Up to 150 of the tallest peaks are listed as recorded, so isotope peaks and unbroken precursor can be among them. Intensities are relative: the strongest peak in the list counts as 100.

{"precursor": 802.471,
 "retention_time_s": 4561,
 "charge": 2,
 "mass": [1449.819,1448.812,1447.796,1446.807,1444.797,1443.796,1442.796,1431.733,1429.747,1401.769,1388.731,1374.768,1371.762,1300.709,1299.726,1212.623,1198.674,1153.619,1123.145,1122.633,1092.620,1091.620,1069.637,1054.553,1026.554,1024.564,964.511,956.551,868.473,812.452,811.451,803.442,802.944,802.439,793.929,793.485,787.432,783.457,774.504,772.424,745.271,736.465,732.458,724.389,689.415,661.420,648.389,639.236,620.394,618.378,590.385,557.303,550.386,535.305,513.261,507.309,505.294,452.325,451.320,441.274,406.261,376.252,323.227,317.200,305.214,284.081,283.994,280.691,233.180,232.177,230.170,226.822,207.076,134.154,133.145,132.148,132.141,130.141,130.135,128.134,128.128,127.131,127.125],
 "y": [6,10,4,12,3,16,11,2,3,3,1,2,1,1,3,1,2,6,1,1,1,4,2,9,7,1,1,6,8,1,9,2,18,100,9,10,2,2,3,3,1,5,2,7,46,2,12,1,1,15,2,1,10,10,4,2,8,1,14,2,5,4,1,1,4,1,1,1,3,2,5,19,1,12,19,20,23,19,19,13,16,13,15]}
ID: (+304.21)-TELYGWVK(+304.21) (very strong)
Modified residues: a TMTpro tag on the N-terminus and a TMTpro tag on K8 | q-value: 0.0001 | Species: Bdellovibrio bacteriovorus
Assigned peaks:
- 127.125: reporter
- 127.131: reporter
- 128.128: reporter
- 128.134: reporter
- 130.135: reporter
- 130.141: reporter
- 132.141: reporter
- 132.148: reporter
- 133.145: reporter
- 134.154: reporter
- 305.214: whole tag
- 406.261: b1
- 451.320: y1
- 452.325: y1 13C
- 507.309: a2
- 535.305: b2
- 550.386: y2
- 620.394: a3
- 648.389: b3
- 736.465: y3
- 783.457: a4
- 793.485: y4
- 811.451: b4
- 812.452: b4 13C
- 868.473: b5
- 956.551: y5
- 1026.554: a6
- 1054.553: b6
- 1069.637: y6
- 1153.619: b7
- 1198.674: y7

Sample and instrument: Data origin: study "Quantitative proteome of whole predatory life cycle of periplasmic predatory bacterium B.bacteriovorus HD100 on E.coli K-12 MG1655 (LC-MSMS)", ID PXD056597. The analysed material came from Bdellovibrio bacteriovorus HD100. Peptides were generated by digestion with trypsin. The data come from Orbitrap Fusion Lumos.